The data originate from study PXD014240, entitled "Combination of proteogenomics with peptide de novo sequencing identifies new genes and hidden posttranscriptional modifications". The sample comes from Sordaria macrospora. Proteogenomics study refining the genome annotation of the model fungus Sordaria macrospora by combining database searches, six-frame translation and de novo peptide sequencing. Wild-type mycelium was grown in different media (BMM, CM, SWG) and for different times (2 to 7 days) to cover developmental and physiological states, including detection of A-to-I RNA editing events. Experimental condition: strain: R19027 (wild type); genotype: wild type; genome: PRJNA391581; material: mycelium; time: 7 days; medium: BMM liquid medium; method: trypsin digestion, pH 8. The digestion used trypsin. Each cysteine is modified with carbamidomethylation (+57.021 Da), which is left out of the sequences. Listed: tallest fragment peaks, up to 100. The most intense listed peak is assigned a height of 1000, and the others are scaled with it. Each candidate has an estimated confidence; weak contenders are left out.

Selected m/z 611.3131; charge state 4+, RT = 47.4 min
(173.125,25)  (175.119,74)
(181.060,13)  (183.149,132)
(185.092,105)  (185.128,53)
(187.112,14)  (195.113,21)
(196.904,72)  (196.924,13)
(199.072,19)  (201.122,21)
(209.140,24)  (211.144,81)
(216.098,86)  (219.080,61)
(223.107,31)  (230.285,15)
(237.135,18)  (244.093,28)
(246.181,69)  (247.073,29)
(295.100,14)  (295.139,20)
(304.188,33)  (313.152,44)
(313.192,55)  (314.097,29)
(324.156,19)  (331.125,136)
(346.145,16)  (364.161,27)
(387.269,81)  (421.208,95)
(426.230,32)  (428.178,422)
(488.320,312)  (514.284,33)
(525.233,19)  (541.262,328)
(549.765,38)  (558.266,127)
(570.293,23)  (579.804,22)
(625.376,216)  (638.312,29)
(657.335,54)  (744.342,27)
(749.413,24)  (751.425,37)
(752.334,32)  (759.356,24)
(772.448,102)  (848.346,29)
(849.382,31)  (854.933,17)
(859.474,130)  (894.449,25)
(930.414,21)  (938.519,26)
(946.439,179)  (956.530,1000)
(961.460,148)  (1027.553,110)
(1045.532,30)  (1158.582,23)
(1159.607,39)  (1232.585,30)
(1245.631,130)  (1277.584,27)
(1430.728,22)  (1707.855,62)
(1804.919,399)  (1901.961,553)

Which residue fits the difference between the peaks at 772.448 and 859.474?
gap=87.026; residue=serine (S); residue mass=87.032

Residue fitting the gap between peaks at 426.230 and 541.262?
Delta = 115.032; match: aspartate (D) (residue mass 115.027).

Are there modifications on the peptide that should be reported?
Nope.

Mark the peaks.
175.119: y1 +R
387.269: y3 +VL
488.320: y4 +T
625.376: y5 +H
313.192: y5++
772.448: y6 +F
859.474: y7 +S
956.530: y8 +P
1027.553: y9 +A
514.284: y9++
579.804: y10++ +M
1245.631: y11 +S
1707.855: y15
1804.919: y16 +P
1901.961: y17 +P
211.144: b2 +LP
426.230: b4 +SQ
541.262: b5 +D
638.312: b6 +P
961.460: b9 +PPE
549.765: b10++ +H
304.188: y5-H2O++
938.519: y8-H2O
894.449: y16-NH3++
183.149: a2
185.092: int(PS)
195.113: int(PP)
201.122: int(TV)
209.140: int(HV-CO)
216.098: int(SQ)
219.080: int(SM)
237.135: int(HV)
244.093: int(QD)
295.139: int(PSQ-H2O)
313.152: int(PSQ)
324.156: int(PPE)
331.125: int(SQD)
364.161: int(PEH)
421.208: int(PPPE)
428.178: int(PSQD)
558.266: int(PPPEH)
657.335: int(PPPEHV)

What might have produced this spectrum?
LPSQDPPPEHVSMAPSFHTVLR, probability 99%

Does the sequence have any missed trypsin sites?
None.

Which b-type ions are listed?
b2, b4, b5, b6, b9 and b10.

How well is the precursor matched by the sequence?
m/z (calc) = 611.3113; error = +2.9 ppm.